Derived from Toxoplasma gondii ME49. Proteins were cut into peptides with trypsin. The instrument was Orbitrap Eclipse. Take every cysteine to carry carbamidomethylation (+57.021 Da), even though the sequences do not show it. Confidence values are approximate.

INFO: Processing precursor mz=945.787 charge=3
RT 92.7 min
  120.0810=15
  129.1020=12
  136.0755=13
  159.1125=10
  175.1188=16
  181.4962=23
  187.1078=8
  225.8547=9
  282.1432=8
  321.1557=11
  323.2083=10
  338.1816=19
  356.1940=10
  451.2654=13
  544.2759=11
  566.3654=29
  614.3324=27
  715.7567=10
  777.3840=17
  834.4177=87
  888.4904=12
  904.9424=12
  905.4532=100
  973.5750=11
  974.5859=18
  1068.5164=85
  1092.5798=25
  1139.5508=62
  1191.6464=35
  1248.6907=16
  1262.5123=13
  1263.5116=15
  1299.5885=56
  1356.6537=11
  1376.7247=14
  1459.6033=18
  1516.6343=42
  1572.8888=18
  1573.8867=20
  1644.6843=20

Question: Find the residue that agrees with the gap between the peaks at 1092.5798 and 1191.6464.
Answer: That is a gap of 99.0666, so it matches valine (V) (residue mass 99.0684).

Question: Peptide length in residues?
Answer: It contains 26 residues.

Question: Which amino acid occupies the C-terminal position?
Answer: Arginine, symbol R.

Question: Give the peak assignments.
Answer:
- y1, 175.1188
- y2, 338.1816
- y3, 451.2654
- y4, 614.3324
- y5, 777.3840
- y6, 834.4177
- y7, 905.4532
- y8, 1068.5164
- y9, 1139.5508
- y10, 1299.5885
- y11, 1459.6033
- y12, 1516.6343
- y14, 1644.6843
- b9, 888.4904
- b11, 1092.5798
- b12, 1191.6464
- b13, 1248.6907
- b15, 1376.7247
- y2-NH3, 321.1557
- internal SV-CO, 159.1125
- internal SV, 187.1078
- immonium F, 120.0810
- immonium Y, 136.0755

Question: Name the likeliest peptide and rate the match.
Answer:
- GPSVPHSILFGVGAGCCAYAGYYLYR (0.99)

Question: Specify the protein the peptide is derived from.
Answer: Transmembrane protein (TGME49_247410, A0A125YRP2), residues 36 to 61.

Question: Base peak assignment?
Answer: For m/z 905.4532, the assignment is y7: the last 7 residues (AGYYLYR), charge 1+.

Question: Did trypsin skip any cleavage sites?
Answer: No, none.

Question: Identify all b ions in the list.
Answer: b9, b11, b12, b13 and b15.